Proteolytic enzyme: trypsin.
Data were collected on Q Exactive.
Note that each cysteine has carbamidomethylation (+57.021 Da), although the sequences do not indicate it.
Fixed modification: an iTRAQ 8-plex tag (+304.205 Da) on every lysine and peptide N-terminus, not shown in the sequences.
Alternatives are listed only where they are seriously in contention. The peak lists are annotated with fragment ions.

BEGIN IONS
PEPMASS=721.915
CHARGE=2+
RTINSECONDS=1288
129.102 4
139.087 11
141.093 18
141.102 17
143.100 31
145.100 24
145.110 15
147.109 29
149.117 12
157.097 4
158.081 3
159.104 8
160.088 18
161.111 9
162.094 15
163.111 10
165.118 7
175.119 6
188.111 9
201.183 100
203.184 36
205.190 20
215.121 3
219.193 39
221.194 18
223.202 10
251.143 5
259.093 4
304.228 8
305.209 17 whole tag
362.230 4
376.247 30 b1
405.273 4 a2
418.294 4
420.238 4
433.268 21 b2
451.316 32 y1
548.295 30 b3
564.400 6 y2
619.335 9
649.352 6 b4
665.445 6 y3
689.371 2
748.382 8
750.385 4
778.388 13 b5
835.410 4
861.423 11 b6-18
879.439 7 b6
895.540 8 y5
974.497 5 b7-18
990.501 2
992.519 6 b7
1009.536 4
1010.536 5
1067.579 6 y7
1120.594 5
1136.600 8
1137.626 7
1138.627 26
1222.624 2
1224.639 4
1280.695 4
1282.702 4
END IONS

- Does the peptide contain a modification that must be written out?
  None.

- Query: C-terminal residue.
  Lysine (K).

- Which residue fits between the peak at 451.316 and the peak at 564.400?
  Peak-to-peak difference 113.084; matches leucine or isoleucine (L/I), residue mass 113.084.

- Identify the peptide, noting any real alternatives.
  AGDTETLK
Estimated confidence: very strong

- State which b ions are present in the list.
  b1, b2, b3, b4, b5, b6 and b7.